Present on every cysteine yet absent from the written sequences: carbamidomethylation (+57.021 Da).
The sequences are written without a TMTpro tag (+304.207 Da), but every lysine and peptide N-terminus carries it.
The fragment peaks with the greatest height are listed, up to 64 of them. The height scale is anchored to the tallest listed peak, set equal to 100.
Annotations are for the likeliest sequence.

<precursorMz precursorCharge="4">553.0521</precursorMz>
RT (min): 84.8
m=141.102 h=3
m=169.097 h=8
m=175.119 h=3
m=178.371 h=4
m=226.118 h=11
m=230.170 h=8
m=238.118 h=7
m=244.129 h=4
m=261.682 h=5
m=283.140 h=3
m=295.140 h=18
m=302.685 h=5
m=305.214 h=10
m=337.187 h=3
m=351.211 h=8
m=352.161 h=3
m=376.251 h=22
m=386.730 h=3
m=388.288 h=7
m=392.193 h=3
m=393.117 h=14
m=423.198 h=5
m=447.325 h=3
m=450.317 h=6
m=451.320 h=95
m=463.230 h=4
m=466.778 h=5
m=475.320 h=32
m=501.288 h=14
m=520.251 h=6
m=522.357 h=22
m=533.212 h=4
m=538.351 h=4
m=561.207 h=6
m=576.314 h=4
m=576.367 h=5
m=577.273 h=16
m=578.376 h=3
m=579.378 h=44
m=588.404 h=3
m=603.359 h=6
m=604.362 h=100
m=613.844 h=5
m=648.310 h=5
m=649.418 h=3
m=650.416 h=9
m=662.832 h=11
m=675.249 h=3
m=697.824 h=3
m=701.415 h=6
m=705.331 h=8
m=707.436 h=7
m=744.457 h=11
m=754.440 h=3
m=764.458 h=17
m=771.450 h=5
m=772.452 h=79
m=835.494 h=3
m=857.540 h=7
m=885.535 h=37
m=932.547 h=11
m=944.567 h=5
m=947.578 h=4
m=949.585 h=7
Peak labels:
451.320: y1 +K
522.357: y2 +A
261.682: y2(2+)
579.378: y3 +G
650.416: y4 +A
707.436: y5 +G
764.458: y6 +G
835.494: y7 +A
932.547: y8 +P
466.778: y8(2+)
662.832: y11(2+) +PQS(+79.97)
376.251: b1 +A
475.320: b2 +V
604.362: b3 +E
701.415: b4 +P
772.452: b5 +A
885.535: b6 +L
501.288: y9-98(2+)
613.844: y11-98(2+)
754.440: b5-18
447.325: a2
576.367: a3
744.457: a5
857.540: a6
141.102: PA-28 internal
169.097: PA internal
226.118: PQ internal
283.140: PAGG internal
393.117: PQS(+79.97) internal
561.207: PQS(+79.97)PA internal
305.214: whole tag
Peptide call: AVEPALPQS(+79.97)PAGGAGAK (very high)
Mods: phosphorylation on S9
Formula: C82[13C]14H160N21[15N]4O31P
Precursor error: -0.4 ppm
Share of listed intensity explained: 77%
Cleavages seen: 14 of 16
From protein: Ribosome biogenesis protein SLX9 homolog (Slx9, P58468)
Species: Mus musculus
Order not fixed by the main ion series: P7-S9

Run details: The sample analysed here came from Mus musculus. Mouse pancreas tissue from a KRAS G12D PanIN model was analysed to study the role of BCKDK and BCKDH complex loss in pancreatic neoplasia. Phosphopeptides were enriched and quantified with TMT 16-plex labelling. The sample: material: pancreas tissue; extract: phosphopeptide enrichment (Fe-NTA). The digestion used trypsin. Which instrument and fragmentation? Orbitrap Fusion Lumos and HCD.